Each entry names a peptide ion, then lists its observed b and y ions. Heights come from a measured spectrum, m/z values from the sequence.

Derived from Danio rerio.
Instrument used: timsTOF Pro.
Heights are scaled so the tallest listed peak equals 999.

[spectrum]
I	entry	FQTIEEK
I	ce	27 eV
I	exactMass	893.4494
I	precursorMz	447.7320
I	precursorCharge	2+
(276.13,205) <b2>
(276.16,238) <y2>
(377.18,351) <b3>
(405.20,648) <y3>
(490.27,378) <b4>
(518.28,686) <y4>
(619.31,378) <b5>
(619.33,999) <y5>
(747.39,302) <y6>
(748.35,162) <b6>

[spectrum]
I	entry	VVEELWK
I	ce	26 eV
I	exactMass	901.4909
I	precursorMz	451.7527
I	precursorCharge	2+
(328.19,114) <b3>
(333.19,999) <y2>
(446.28,561) <y3>
(457.23,482) <b4>
(570.31,289) <b5>
(575.32,315) <y4>
(704.36,745) <y5>
(756.39,184) <b6>
(803.43,79) <y6>

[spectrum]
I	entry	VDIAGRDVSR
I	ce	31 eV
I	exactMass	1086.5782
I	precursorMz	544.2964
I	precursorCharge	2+
(215.10,425) <b2>
(262.15,166) <y2>
(328.19,316) <b3>
(361.22,999) <y3>
(476.25,549) <y4>
(612.35,358) <b6>
(632.35,216) <y5>
(689.37,175) <y6>
(727.37,566) <b7>
(760.41,200) <y7>
(873.49,316) <y8>
(913.47,166) <b9>

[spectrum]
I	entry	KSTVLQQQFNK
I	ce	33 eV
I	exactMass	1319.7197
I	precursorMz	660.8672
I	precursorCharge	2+
(261.16,315) <y2>
(317.18,250) <b3>
(408.22,736) <y3>
(416.25,473) <b4>
(529.33,368) <b5>
(536.28,999) <y4>
(657.39,276) <b6>
(664.34,329) <y5>
(792.40,276) <y6>
(905.48,250) <y7>
(913.51,605) <b8>
(1004.55,526) <y8>
(1060.58,302) <b9>
(1105.60,276) <y9>
(1192.63,118) <y10>

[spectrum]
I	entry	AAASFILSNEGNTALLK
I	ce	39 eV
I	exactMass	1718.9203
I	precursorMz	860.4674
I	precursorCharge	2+
(260.20,242) <y2>
(301.15,529) <b4>
(373.28,920) <y3>
(444.32,346) <y4>
(448.22,940) <b5>
(545.37,320) <y5>
(561.30,999) <b6>
(659.41,202) <y6>
(674.39,536) <b7>
(716.43,379) <y7>
(761.42,529) <b8>
(845.47,163) <y8>
(875.46,157) <b9>
(959.52,346) <y9>
(1004.50,85) <b10>
(1046.55,731) <y10>
(1159.63,281) <y11>
(1175.57,65) <b12>
(1272.72,72) <y12>
(1419.78,65) <y13>

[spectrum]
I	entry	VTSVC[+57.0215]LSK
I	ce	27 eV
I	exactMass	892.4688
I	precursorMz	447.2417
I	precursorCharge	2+
(201.12,524) <b2>
(347.23,377) <y3>
(507.26,802) <y4>
(606.33,147) <y5>
(660.34,147) <b6>
(693.36,999) <y6>
(747.37,311) <b7>
(794.41,590) <y7>

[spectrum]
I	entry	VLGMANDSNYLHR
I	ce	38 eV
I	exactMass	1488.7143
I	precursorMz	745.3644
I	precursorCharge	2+
(213.16,999) <b2>
(270.18,644) <b3>
(312.18,347) <y2>
(586.30,421) <b6>
(701.33,314) <b7>
(702.37,206) <y5>
(789.40,190) <y6>
(902.40,165) <b9>
(904.43,91) <y7>
(1018.47,595) <y8>
(1089.51,173) <y9>
(1277.57,83) <y11>

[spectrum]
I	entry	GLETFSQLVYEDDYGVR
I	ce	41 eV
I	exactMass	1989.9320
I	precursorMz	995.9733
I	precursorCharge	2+
(401.20,799) <b4>
(494.27,450) <y4>
(548.27,799) <b5>
(635.30,150) <b6>
(724.33,949) <y6>
(853.37,333) <y7>
(876.45,583) <b8>
(975.51,999) <b9>
(1016.43,166) <y8>
(1115.50,816) <y9>
(1267.62,150) <b11>

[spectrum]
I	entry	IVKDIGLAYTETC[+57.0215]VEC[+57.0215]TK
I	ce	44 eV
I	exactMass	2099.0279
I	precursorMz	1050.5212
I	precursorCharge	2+
(213.16,580) <b2>
(248.16,135) <y2>
(341.25,270) <b3>
(408.19,999) <y3>
(456.28,594) <b4>
(537.23,351) <y4>
(569.37,851) <b5>
(626.39,122) <b6>
(636.30,310) <y5>
(739.47,351) <b7>
(796.33,324) <y6>
(810.51,729) <b8>
(897.38,378) <y7>
(973.57,513) <b9>
(1026.42,135) <y8>
(1074.62,135) <b10>
(1127.47,526) <y9>
(1290.53,351) <y10>
(1361.57,283) <y11>
(1474.66,162) <y12>
(1531.68,324) <y13>

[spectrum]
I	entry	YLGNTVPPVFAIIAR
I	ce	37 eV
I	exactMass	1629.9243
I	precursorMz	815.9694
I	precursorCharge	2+
(246.16,467) <y2>
(277.15,532) <b2>
(359.24,402) <y3>
(448.22,749) <b4>
(472.32,576) <y4>
(543.36,98) <y5>
(549.27,434) <b5>
(648.34,619) <b6>
(690.43,532) <y6>
(745.39,348) <b7>
(789.50,597) <y7>
(886.55,456) <y8>
(983.60,999) <y9>
(1082.67,228) <y10>
(1088.58,109) <b10>
(1297.76,130) <y12>
(1354.78,152) <y13>

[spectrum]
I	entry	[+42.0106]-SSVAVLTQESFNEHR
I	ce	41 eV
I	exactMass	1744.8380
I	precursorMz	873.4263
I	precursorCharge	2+
(312.18,37) <y2>
(316.15,55) <b3>
(387.19,999) <b4>
(441.22,79) <y3>
(486.26,376) <b5>
(555.26,90) <y4>
(599.34,222) <b6>
(700.39,77) <b7>
(702.33,166) <y5>
(789.36,227) <y6>
(828.45,33) <b8>
(918.41,145) <y7>
(957.49,52) <b9>
(1046.46,162) <y8>
(1147.51,151) <y9>
(1260.60,63) <y10>
(1359.67,73) <y11>
(1430.70,27) <y12>
(1571.73,8) <b14>

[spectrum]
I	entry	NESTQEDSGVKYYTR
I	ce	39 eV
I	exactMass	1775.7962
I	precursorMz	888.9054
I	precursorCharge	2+
(244.09,224) <b2>
(276.17,467) <y2>
(331.12,252) <b3>
(432.17,252) <b4>
(439.23,728) <y3>
(560.23,420) <b5>
(602.29,999) <y4>
(689.27,430) <b6>
(730.39,84) <y5>
(804.30,103) <b7>
(886.48,308) <y7>
(973.51,84) <y8>
(1088.54,187) <y9>
(1175.52,196) <b11>
(1446.69,243) <y12>

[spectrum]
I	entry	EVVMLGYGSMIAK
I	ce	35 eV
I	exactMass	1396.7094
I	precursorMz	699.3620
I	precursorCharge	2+
(218.15,146) <y2>
(229.12,300) <b2>
(328.19,919) <b3>
(331.23,362) <y3>
(459.23,717) <b4>
(462.27,179) <y4>
(549.31,198) <y5>
(572.31,51) <b5>
(606.33,999) <y6>
(629.33,70) <b6>
(769.39,648) <y7>
(792.40,256) <b7>
(826.41,124) <y8>
(849.42,128) <b8>
(936.45,106) <b9>
(939.50,768) <y9>
(1070.54,476) <y10>
(1169.61,252) <y11>